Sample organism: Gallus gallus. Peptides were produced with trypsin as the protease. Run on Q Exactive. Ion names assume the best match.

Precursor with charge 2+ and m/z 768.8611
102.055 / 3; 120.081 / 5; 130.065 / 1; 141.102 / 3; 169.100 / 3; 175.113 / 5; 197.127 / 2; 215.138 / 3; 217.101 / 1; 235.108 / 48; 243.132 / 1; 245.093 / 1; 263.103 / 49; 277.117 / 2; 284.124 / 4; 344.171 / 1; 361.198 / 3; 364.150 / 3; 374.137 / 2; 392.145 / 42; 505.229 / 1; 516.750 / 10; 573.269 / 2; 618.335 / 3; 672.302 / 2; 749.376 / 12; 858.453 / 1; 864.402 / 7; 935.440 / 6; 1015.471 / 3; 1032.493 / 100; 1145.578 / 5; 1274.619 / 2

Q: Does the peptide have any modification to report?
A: No, none.

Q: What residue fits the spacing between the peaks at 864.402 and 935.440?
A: The spacing of 71.038 matches alanine (A), whose residue mass is 71.037.

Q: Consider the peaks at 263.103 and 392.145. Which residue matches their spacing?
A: The separation is 129.042, consistent with glutamate (E) at residue mass 129.043.

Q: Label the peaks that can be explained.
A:
m/z 102.06: imm E
m/z 120.08: imm F
m/z 215.14: int. EI-CO
m/z 235.11: a2
m/z 243.13: int. EI
m/z 245.09: b2-H2O
m/z 263.10: b2
m/z 277.12: int. FE
m/z 284.12: int. PAD
m/z 344.17: y2-NH3
m/z 361.20: y2
m/z 364.15: a3
m/z 374.14: b3-H2O
m/z 392.15: b3
m/z 505.23: b4
m/z 516.75: y9++
m/z 618.34: y5
m/z 749.38: y6
m/z 864.40: y7
m/z 935.44: y8
m/z 1015.47: y9-NH3
m/z 1032.49: y9
m/z 1145.58: y10
m/z 1274.62: y11

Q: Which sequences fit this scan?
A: DFEIPADMTGVWR - secure, 99%